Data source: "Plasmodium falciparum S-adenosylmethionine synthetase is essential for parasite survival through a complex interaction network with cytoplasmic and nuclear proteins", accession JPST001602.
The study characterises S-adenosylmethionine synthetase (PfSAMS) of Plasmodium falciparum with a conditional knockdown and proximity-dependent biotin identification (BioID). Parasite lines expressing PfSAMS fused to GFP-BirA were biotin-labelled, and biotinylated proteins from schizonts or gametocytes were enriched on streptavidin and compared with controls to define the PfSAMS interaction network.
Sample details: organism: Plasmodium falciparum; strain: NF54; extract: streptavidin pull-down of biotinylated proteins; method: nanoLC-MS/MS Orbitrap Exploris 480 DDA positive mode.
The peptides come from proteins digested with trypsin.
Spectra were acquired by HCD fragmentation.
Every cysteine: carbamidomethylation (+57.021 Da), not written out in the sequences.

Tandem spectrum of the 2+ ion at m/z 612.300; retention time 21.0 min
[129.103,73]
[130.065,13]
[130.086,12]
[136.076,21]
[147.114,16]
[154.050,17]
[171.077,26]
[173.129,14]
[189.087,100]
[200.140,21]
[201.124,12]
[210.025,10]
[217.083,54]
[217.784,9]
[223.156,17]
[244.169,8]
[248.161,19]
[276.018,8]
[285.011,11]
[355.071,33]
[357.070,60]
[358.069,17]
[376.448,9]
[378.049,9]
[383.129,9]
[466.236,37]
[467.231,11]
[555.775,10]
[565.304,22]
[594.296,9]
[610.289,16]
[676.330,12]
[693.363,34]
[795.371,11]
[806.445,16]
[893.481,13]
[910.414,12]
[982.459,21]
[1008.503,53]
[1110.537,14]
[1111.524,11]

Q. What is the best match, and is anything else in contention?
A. SENSIQVSMTK [0.99]

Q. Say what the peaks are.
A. a2 (189.087) | y1-H2O (129.103) | b2 (217.083) | y4 (466.236) | y6 (693.363) | y5 (565.304) | y2 (248.161) | y1 (147.114) | y7 (806.445) | y8 (893.481) | y1-NH3 (130.086) | y6-NH3 (676.330)

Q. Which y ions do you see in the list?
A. y1, y2, y4, y5, y6, y7 and y8.

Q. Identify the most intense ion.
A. For m/z 189.087, the assignment is a2: the first 2 residues (SE), charge 1+, minus CO.